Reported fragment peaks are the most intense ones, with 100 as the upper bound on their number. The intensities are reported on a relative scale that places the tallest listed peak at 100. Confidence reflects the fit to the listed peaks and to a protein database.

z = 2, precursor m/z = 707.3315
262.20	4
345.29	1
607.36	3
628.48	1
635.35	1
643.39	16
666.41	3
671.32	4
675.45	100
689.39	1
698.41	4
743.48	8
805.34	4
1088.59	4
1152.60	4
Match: [TMT6plex]-DVAIDM[Oxidation]M[Oxidation]DSR (90%)
Modifications: a TMT 6/10/11-plex tag on the N-terminus, oxidation on M6 and oxidation on M7
Elemental formula: C53[13C]4H97N14[15N]O22S2
Calculated mass: 1412.6479 Da
Protein match: Syntaxin-5 (STX5, Q13190)
Precursor neutral mass: 1412.648 Da
Residues the ladder does not order: V2-I4, M6-D8, S9-R10
Ions assigned: [(262.20, "y2"), (345.29, "b1"), (628.48, "b4"), (671.32, "y5"), (698.41, "precursor-18^2"), (743.48, "b5"), (1152.60, "b8")]

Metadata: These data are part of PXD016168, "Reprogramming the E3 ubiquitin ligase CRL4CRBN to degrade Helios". The specimen is from Homo sapiens. Sample conditions: run type: fraction series; strain: Jurkat; material: cells; health: T-cell acute lymphoblastic leukemia cell line; time: 4 hours; tmt channels: vehicle (DMSO) x3, ALV1 1 µM, ALV2 1 µM; fraction: 12. Enzyme: trypsin. Data were collected with CID fragmentation on Orbitrap Fusion Lumos. Fragment m/z values are accurate only to about 0.5.